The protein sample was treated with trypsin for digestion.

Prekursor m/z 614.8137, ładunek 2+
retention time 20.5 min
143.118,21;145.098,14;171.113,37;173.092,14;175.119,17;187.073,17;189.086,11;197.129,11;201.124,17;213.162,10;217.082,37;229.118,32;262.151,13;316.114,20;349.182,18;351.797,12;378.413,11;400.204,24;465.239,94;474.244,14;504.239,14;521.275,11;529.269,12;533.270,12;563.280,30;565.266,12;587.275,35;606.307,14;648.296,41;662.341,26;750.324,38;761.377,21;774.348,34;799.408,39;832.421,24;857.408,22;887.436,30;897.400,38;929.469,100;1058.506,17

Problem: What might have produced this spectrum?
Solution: VAEPAIDEQTR (confidence 0.99)

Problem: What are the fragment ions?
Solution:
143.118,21 a2;145.098,14 ?;171.113,37 b2;173.092,14 ?;175.119,17 y1;187.073,17 ?;189.086,11 ?;197.129,11 ?;201.124,17 ?;213.162,10 ?;217.082,37 ?;229.118,32 ?;262.151,13 ?;316.114,20 ?;349.182,18 ?;351.797,12 ?;378.413,11 ?;400.204,24 ?;465.239,94 y8^2;474.244,14 ?;504.239,14 ?;521.275,11 ?;529.269,12 ?;533.270,12 y4;563.280,30 ?;565.266,12 ?;587.275,35 ?;606.307,14 prec-17^2;648.296,41 y5;662.341,26 ?;750.324,38 ?;761.377,21 y6;774.348,34 ?;799.408,39 ?;832.421,24 y7;857.408,22 ?;887.436,30 ?;897.400,38 ?;929.469,100 y8;1058.506,17 y9